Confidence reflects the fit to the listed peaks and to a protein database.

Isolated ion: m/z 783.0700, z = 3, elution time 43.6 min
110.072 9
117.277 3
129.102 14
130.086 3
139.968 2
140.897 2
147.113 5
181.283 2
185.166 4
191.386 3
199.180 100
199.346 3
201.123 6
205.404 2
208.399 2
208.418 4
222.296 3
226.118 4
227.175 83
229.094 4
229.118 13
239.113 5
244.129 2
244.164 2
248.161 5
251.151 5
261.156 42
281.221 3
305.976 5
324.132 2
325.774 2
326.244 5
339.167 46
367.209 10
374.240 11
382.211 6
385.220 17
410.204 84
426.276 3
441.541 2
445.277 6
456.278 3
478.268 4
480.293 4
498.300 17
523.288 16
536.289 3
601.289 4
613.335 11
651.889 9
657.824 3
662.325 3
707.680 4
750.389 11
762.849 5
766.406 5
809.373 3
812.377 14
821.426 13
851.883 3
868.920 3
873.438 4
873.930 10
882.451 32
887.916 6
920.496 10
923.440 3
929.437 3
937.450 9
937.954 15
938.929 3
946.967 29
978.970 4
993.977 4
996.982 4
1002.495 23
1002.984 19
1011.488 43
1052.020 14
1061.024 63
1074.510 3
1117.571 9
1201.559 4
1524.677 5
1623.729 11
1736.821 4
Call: LLVEEGC[Carbamidomethyl]EDRILVAHDIHTK
Reliability: probable
Runners-up: -
Mods: carbamidomethylation on C7
Chemical formula: C101H167N29O33S
Monoisotopic mass: 2346.2002 Da
Cleavages seen: 16 of 19
Order not shown by the fragments: G6-D9
Fragment matches:
immonium H 110.072
y1-H2O 129.102
y1-NH3 130.086
y1 147.113
a2 199.180
internal VE-CO 201.123
b2 227.175
internal VE 229.118
internal HT 239.113
y2 248.161
internal IH 251.151
internal AHD 324.132
b3 326.244
y3-H2O 367.209
y3 385.220
y4-H2O 480.293
y4 498.300
y5 613.335
y11^2 651.889
b11^2 657.824
y18^3 707.680
y6 750.389
y7 821.426
y15-H2O^2 873.438
y15-NH3^2 873.930
y15^2 882.451
y8 920.496
y16-H2O^2 937.954
y16^2 946.967
y17-H2O^2 1002.495
y17-NH3^2 1002.984
y17^2 1011.488
y18-H2O^2 1052.020
y18^2 1061.024
y19^2 1117.571
b10 1201.559

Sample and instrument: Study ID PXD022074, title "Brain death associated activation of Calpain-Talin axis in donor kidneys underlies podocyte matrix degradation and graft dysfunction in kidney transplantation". Sample: Homo sapiens. Conditions of this sample: run type: fraction series; material: kidney cortex biopsy, pooled; fraction: gel slice 16. Digestion of the proteins employed trypsin. Recorded on Q Exactive HF.